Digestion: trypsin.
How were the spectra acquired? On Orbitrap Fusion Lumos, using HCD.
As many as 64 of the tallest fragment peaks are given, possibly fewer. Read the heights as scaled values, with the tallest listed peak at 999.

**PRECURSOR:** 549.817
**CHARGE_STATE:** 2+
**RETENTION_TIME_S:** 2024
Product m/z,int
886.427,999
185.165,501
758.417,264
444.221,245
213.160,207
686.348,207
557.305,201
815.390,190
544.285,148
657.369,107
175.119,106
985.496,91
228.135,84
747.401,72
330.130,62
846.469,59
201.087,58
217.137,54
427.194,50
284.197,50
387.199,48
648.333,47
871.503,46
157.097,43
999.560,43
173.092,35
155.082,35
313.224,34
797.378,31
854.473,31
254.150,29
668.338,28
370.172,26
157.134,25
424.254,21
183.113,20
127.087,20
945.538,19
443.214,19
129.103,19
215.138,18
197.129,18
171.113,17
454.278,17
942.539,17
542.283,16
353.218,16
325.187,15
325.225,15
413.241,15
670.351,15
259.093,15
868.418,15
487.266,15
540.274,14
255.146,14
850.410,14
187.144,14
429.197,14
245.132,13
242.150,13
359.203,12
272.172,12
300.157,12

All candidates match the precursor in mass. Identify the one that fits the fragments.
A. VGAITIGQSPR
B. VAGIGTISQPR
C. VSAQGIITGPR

A. Matched b and y ions: 12 for A, 8 for B and 3 for C.

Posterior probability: 99%
Fragment matches:
y1	175.12
y2	272.17
y3	359.20
y4	487.27
y5	544.29
y6	657.37
y7	758.42
y8	871.50
y9	942.54
y10	999.56
b2	157.10
b3	228.14
y2-NH3	255.15
y8-NH3	854.47
b5-H2O	424.25
a2	129.10
GAI internal	242.15
GQSP internal	370.17
Apparently also in the isolation window: LVAEEIGPDR (2+, m/z 549.79): b2 213.16, b3 284.20, y3 387.20, b4 413.24, y4 444.22, b5 542.28, y5 557.31, y6 686.35, y7 815.39, y8 886.43, y9 985.50